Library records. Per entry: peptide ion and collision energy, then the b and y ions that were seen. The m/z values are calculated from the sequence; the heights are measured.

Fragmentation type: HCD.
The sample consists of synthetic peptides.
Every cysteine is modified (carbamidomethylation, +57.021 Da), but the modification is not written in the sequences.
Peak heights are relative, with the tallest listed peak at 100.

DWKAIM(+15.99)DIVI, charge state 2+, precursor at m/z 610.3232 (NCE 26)
132.102 25 y(1)
231.170 43 y(2)
302.114 13 b(2)
438.700 36 b(7)^2
495.242 11 b(8)^2
544.776 6 b(9)^2
614.330 10 b(5)
761.365 17 b(6)
876.392 84 b(7)
989.476 100 b(8)
1088.544 23 b(9)

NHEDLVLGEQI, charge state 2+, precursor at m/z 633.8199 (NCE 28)
132.102 7 y(1)
252.109 11 b(2)
260.160 29 y(2)
354.669 2 b(6)^2
381.152 5 b(3)
411.211 6 b(7)^2
439.722 10 b(8)^2
446.225 3 y(4)
496.179 12 b(4)
504.243 5 b(9)^2
559.309 10 y(5)
609.263 39 b(5)
708.331 100 b(6)
821.415 50 b(7)
878.437 35 b(8)
1007.479 36 b(9)
1135.538 7 b(10)

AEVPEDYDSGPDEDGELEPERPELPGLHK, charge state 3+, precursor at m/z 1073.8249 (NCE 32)
147.113 6 y(1)
201.087 100 b(2)
284.172 31 y(2)
300.155 12 b(3)
397.208 1 b(4)
397.256 2 y(3)
454.277 3 y(4)
523.809 4 y(9)^2
551.330 34 y(5)
636.857 20 y(11)^2
664.414 8 y(6)
701.378 4 y(12)^2
757.920 5 y(13)^2
804.341 2 b(7)
850.952 23 y(15)^2
890.509 6 y(8)
908.465 7 y(16)^2
972.987 11 y(17)^2
1030.500 2 y(18)^2
1079.027 22 y(19)^2
1107.537 23 y(20)^2
1151.053 35 y(21)^2
1208.567 16 y(22)^2
1272.706 19 y(11)
1290.098 10 y(23)^2
1347.612 10 y(24)^2
1401.749 4 y(12)
1412.133 5 y(25)^2
1460.660 16 y(26)^2
1514.833 3 y(13)
1700.897 5 y(15)

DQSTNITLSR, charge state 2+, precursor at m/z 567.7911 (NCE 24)
175.119 3 y(1)
244.093 65 b(2)
262.151 12 y(2)
331.125 10 b(3)
375.235 10 y(3)
432.173 1 b(4)
476.283 45 y(4)
510.278 2 y(9)^2
546.215 3 b(5)
589.367 15 y(5)
659.299 7 b(6)
703.410 26 y(6)
760.347 2 b(7)
804.457 29 y(7)
891.489 100 y(8)

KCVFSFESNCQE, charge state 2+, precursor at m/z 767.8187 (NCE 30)
148.060 33 y(1)
276.119 85 y(2)
289.133 35 b(2)
385.189 1 b(6)^2
388.201 93 b(3)
436.150 78 y(3)
449.710 10 b(7)^2
493.226 6 b(8)^2
535.270 100 b(4)
550.193 11 y(4)
550.247 10 b(9)^2
622.302 61 b(5)
630.263 43 b(10)^2
637.225 20 y(5)
694.292 5 b(11)^2
766.267 15 y(6)
769.370 66 b(6)
898.413 82 b(7)
913.336 8 y(7)
985.445 35 b(8)
1000.368 9 y(8)
1099.488 49 b(9)
1147.436 2 y(9)
1259.518 22 b(10)

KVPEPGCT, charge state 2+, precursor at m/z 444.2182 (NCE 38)
120.066 74 y(1)
228.171 35 b(2)
280.096 68 y(2)
325.223 9 b(3)
337.118 12 y(3)
434.170 100 y(4)
454.266 62 b(4)
608.340 12 b(6)

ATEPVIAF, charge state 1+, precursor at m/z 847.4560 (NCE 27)
166.086 3 y(1)
173.092 7 b(2)
237.123 3 y(2)
302.135 15 b(3)
350.207 17 y(3)
399.187 22 b(4)
449.276 1 y(4)
498.256 77 b(5)
546.329 100 y(5)
611.340 57 b(6)
675.371 5 y(6)
682.377 31 b(7)

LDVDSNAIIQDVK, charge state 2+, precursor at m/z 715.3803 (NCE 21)
147.113 27 y(1)
229.118 59 b(2)
246.181 26 y(2)
328.187 34 b(3)
361.208 39 y(3)
443.214 40 b(4)
489.267 70 y(4)
494.277 2 y(9)^2
530.246 17 b(5)
551.791 2 y(10)^2
601.325 67 y(11)^2
602.351 100 y(5)
644.289 12 b(6)
658.838 6 y(12)^2
786.472 43 y(7)
828.410 34 b(8)
900.515 37 y(8)
941.494 22 b(9)
987.547 53 y(9)
1069.552 10 b(10)
1102.574 79 y(10)
1184.579 11 b(11)
1201.642 28 y(11)
1283.648 10 b(12)
1316.669 10 y(12)

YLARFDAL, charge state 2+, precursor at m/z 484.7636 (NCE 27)
132.102 21 y(1)
203.139 6 y(2)
277.155 12 b(2)
383.698 3 b(6)^2
419.216 1 b(7)^2
504.293 3 b(4)
621.336 5 y(5)
651.361 1 b(5)
692.373 100 y(6)
766.388 27 b(6)
805.457 29 y(7)
837.425 32 b(7)